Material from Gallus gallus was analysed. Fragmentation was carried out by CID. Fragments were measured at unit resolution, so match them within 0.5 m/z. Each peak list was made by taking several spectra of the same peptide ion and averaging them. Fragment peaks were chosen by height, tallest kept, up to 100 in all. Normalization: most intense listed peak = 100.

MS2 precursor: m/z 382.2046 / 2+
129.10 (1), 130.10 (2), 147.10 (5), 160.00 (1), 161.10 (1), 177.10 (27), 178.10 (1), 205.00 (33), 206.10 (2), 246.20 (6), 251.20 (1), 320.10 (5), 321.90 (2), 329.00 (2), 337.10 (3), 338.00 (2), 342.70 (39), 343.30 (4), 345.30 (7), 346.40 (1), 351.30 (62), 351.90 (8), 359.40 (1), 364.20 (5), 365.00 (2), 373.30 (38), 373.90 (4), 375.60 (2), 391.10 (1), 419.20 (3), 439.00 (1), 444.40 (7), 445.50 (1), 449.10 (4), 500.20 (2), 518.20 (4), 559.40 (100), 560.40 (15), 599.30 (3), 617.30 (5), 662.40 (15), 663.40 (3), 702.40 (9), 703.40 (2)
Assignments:
147.10 → y1
246.20 → y2
345.30 → y3
444.40 → y4
559.40 → y5
662.40 → y6
205.00 → b2
320.10 → b3
419.20 → b4
518.20 → b5
617.30 → b6
500.20 → b5-H2O
599.30 → b6-H2O
177.10 → a2
373.30 → prec-H2O 2+
445.50 → y4 isotope
560.40 → y5 isotope
663.40 → y6 isotope
First choice: TCDVVVK
Estimated confidence: very high
PTMs: none
Formula: C32H58N8O11S
Share of listed intensity explained: 63%
Protein match: Vitellogenin-2 (VTG2, P02845)
Organism: Gallus gallus